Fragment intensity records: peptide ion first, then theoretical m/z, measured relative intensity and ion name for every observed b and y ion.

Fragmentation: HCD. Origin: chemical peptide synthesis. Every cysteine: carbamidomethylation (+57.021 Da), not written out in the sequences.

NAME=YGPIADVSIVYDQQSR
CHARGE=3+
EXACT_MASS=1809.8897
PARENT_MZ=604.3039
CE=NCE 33
MZ,relative abundance,assignment
175.119,0.27,y1
262.151,0.06,y2
317.151,0.02,y5²⁺
318.145,0.03,b3
390.210,0.06,y3
398.683,0.03,y6²⁺
431.229,0.04,b4
502.266,0.04,b5
518.268,0.35,y4
617.293,0.08,b6
633.295,0.48,y5
716.361,0.09,b7
796.358,1.00,y6
803.393,0.08,b8
895.427,0.43,y7
916.477,0.03,b9
1008.511,0.06,y8
1095.543,0.06,y9

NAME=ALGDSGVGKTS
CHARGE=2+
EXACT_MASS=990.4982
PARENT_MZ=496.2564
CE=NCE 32
MZ,relative abundance,assignment
106.050,0.03,y1
185.128,0.53,b2
207.098,0.11,y2
242.150,0.10,b3
318.172,0.02,y7²⁺
335.193,0.12,y3
357.177,0.07,b4
392.214,0.40,y4
393.211,0.05,b9²⁺
444.209,0.02,b5
460.738,0.05,y10²⁺
491.282,0.09,y5
501.230,0.01,b6
548.304,0.18,y6
600.299,0.02,b7
635.336,0.36,y7
657.320,0.02,b8
750.363,0.12,y8
785.415,0.01,b9
807.384,1.00,y9
886.463,0.02,b10
920.468,0.04,y10

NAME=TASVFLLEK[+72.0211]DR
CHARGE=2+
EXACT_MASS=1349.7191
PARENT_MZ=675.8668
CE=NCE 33
MZ,relative abundance,assignment
173.092,0.25,b2
175.119,0.33,y1
260.124,0.19,b3
290.146,0.05,y2
359.193,0.03,b4
366.698,0.01,y5²⁺
490.262,0.16,y3
496.774,0.01,y7²⁺
506.261,0.02,b5
619.305,0.33,y4
732.389,0.59,y5
845.473,0.56,y6
992.541,1.00,y7
1091.609,0.15,y8
1178.642,0.34,y9
1249.679,0.01,y10

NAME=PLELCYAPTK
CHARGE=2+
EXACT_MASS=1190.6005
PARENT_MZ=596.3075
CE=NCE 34
MZ,relative abundance,assignment
147.113,0.69,y1
211.144,0.52,b2
248.160,0.14,y2
340.187,0.47,b3
345.213,1.00,y3
416.250,0.28,y4
453.271,0.08,b4
579.314,0.22,y5
613.301,0.05,b5
739.344,0.34,y6
852.428,0.40,y7
981.471,0.77,y8
1094.555,0.48,y9

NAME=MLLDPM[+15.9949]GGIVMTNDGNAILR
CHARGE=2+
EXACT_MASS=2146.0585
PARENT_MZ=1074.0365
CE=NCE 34
MZ,relative abundance,assignment
175.119,0.57,y1
245.132,0.60,b2
288.203,0.14,y2
643.389,0.75,y6
837.919,0.29,y16²⁺
895.432,0.20,y17²⁺
973.506,0.51,y9
1104.547,1.00,y10
1203.615,0.98,y11
1373.721,0.24,y13
1430.742,0.64,y14

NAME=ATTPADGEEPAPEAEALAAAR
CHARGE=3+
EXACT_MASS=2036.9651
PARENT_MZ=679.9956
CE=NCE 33
MZ,relative abundance,assignment
173.092,0.14,b2
175.119,1.00,y1
317.193,0.14,y3
388.230,0.37,y4
499.767,0.17,y10²⁺
572.352,0.29,y6
701.394,0.19,y7
772.431,0.20,y8
998.527,0.16,y10

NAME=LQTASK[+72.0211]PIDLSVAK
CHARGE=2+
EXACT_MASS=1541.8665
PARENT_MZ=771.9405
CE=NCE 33
MZ,relative abundance,assignment
147.113,0.25,y1
242.150,0.03,b2
317.218,0.16,y3
343.198,0.10,b3
404.250,0.41,y4
414.235,0.26,b4
521.811,0.05,y9²⁺
798.436,0.18,b7
842.498,1.00,y8
1042.614,0.34,y9
1139.631,0.12,b10

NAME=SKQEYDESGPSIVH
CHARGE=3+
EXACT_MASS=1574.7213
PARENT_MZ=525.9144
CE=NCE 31
MZ,relative abundance,assignment
156.077,0.51,y1
216.134,0.19,b2
228.134,0.02,y4²⁺
255.145,0.42,y2
276.661,1.00,y5²⁺
305.171,0.24,y6²⁺
344.193,0.09,b3
348.687,0.06,y7²⁺
368.229,0.12,y3
376.167,0.08,b6²⁺
413.209,0.02,y8²⁺
440.688,0.04,b7²⁺
455.261,0.35,y4
473.235,0.16,b4
484.204,0.02,b8²⁺
552.314,0.63,y5
609.336,0.50,y6
636.299,0.12,b5
696.367,0.39,y7
751.326,0.28,b6
825.410,0.05,y8
880.368,0.09,b7
940.437,0.04,y9
967.400,0.03,b8
1024.422,0.03,b9

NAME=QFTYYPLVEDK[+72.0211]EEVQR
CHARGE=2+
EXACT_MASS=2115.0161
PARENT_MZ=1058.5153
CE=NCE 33
MZ,relative abundance,assignment
175.119,0.06,y1
276.134,0.12,b2
303.178,0.03,y2
377.182,0.10,b3
402.246,0.04,y3
531.289,0.05,y4
540.245,0.02,b4
660.331,0.03,y5
707.365,0.02,y11²⁺
788.896,0.01,y12²⁺
860.447,0.23,y6
975.474,0.09,y7
1104.517,0.16,y8
1203.585,0.12,y9
1316.669,0.07,y10
1413.722,1.00,y11
1576.785,0.16,y12
1739.849,0.05,y13
1840.896,0.05,y14

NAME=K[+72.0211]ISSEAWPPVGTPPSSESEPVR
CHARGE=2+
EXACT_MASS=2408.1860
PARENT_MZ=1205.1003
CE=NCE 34
MZ,relative abundance,assignment
175.119,0.03,y1
314.207,0.05,b2
371.240,0.07,y3
401.239,0.05,b3
488.271,0.01,b4
500.283,0.02,y4
587.315,0.05,y5
617.314,0.02,b5
688.351,0.05,b6
716.357,0.01,y6
719.862,0.02,y14²⁺
768.389,0.35,y15²⁺
803.389,0.02,y7
874.430,0.04,b7
890.421,0.01,y8
971.483,0.02,b8
987.474,0.04,y9
1084.527,0.34,y10
1185.575,0.04,y11
1242.596,0.18,y12
1341.664,0.03,y13
1438.717,0.14,y14
1535.770,1.00,y15
1721.849,0.07,y16
1792.886,0.02,y17

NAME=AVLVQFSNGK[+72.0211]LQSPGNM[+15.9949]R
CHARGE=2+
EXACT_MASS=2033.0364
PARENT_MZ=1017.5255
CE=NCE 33
MZ,relative abundance,assignment
171.113,0.66,b2
175.119,1.00,y1
284.197,0.86,b3
383.265,0.26,b4
590.271,0.70,y5
677.304,0.50,y6
805.362,0.28,y7
918.446,0.26,y8
1175.584,0.12,y10
1376.659,0.24,y12
1523.727,0.23,y13